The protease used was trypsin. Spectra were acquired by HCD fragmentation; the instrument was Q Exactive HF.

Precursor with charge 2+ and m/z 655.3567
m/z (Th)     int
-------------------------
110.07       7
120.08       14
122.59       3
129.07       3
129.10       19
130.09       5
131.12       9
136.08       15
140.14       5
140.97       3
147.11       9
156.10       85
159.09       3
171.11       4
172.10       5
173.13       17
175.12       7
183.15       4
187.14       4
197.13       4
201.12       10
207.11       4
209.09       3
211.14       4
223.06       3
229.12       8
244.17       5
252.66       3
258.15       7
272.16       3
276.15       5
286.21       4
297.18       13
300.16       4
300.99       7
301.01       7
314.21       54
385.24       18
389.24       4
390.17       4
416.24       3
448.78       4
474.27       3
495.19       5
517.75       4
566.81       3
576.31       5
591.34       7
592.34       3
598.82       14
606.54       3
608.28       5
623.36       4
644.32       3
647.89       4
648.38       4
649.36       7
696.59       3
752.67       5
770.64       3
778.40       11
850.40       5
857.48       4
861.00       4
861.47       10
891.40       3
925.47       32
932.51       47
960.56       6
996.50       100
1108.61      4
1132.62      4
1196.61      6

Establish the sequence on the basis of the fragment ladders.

The precursor, m/z 655.3567 with charge state 2+, has neutral mass 1308.699 Da.

y series from the C-terminal end, starting value H2O + H+ (19.018):
y1 147.11: +128.09 = K
y2 276.15: +129.04 = E
y3 389.24: +113.09 = L/I
y5 649.36: +260.12 = a gap, perhaps L/I + M(+15.99), or P + Y
y6 778.40: +129.04 = E
y7 925.47: +147.07 = F
y8 996.50: +71.03 = A
y? 1196.61: +200.11 = a gap, perhaps L/I + S, or T + V
Subtracting the last y ion from MH+: 113.10 = L/I

b ions, from the N-terminus, starting at a proton (1.007):
b? 314.21: +313.20 = unidentified residues
b? 385.24: +71.03 = A

Together the steps give L(200.11 Da)AFE(260.12 Da)LEK, with each open stretch written as its mass. L = Leu or Ile.

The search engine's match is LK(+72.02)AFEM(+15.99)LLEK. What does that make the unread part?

Gap 200.11 -> K(+72.02) (200.116)
Gap 260.12 -> M(+15.99)L (260.119)
Whole peptide: calculated 1308.700 Da, measured 1308.699.

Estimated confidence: fairly confident, 90%
What each peak is: 996.50 (y8) | 314.21 (b2) | 932.51 (y8-CH4SO) | 925.47 (y7) | 129.10 (y1-H2O) | 385.24 (b3) | 120.08 (F immonium) | 598.82 (y9++) | 297.18 (b2-NH3) | 778.40 (y6) | 861.47 (y7-CH4SO) | 147.11 (y1) | 649.36 (y5) | 258.15 (y2-H2O) | 1196.61 (y9) | 244.17 (int(K(+72.02)A-CO)) | 495.19 (int(AFEM(+15.99))) | 130.09 (y1-NH3) | 276.15 (y2) | 623.36 (p-CH4SO++) | 389.24 (y3) | 1132.62 (y9-CH4SO) | 390.17 (int(EM(+15.99)L)) | 286.21 (a2) | 272.16 (int(K(+72.02)A)) | 566.81 (y9-CH4SO++) | 644.32 (b5-NH3)